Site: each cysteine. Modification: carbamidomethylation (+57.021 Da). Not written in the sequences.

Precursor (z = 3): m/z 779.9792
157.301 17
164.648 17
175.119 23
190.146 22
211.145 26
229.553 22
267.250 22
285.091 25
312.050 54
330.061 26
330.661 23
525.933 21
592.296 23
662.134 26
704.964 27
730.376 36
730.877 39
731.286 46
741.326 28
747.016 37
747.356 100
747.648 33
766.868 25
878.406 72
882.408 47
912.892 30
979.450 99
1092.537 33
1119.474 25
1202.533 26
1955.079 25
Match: unidentified
Precursor neutral mass: 2336.916 Da

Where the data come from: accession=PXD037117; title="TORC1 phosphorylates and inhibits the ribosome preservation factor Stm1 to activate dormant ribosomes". Species listed for the study: Saccharomyces cerevisiae and Homo sapiens. Measurements were performed with Orbitrap Fusion Lumos as the instrument.